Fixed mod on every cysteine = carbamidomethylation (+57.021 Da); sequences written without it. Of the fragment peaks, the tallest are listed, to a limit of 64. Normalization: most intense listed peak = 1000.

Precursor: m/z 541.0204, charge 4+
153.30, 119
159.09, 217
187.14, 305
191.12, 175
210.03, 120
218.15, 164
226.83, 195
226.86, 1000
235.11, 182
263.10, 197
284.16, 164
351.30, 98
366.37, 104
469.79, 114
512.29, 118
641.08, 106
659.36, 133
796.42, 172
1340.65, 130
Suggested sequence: FDTISEKTSDQIHFFFAK (90%)
Formula: C101H145N23O30; Mass error: -0.1 ppm; Share of listed intensity explained: 29%; Cleavages seen: 6 of 17; Neutral mass: 2160.052 Da; Stretches of unproven order: F1-D2, T3-K7, T8-I12, A17-K18
Assignments:
- y2, 218.15
- a2, 235.11
- b2, 263.10
- y4, 512.29
- y5, 659.36
- y6, 796.42
- y11, 1340.65

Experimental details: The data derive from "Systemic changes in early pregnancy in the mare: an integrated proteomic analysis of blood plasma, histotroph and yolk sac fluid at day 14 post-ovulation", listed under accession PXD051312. The specimen is from Equus caballus. Sample details: health: non-pregnant; time: day 14 post-ovulation. Protease: trypsin. Spectra were acquired by HCD fragmentation.